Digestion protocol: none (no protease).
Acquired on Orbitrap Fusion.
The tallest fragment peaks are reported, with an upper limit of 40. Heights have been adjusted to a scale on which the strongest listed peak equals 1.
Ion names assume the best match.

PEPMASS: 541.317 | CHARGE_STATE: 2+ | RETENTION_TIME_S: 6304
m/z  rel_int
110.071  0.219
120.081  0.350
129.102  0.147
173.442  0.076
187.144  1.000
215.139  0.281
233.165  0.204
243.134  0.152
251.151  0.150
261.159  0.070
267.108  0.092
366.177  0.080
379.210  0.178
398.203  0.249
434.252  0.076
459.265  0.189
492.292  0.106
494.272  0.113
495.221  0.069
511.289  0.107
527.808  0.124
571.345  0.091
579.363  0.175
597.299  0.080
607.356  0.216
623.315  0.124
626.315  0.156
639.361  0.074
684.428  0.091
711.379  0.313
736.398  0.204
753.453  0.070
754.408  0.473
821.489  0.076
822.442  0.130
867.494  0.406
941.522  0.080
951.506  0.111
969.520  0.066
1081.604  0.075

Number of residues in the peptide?
The peptide has 9 residues.

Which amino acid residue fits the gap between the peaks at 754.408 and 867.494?
Here the gap is 113.086, a match for leucine or isoleucine (L/I) with its residue mass of 113.084.

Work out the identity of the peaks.
y3 398.203, y4 511.289, y5 626.315, y6 754.408, y7 867.494, y7++ 434.252, b2 215.139, b5 571.345, b6 684.428, b7 821.489, y2-H2O 243.134, y6-H2O 736.398, a2 187.144, int(IH) 251.151, int(HE) 267.108, int(DIH) 366.177, int(KDIH) 494.272, int(DIHE) 495.221, imm H 110.071

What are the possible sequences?
TIIKDIHEL
Posterior probability: 0.99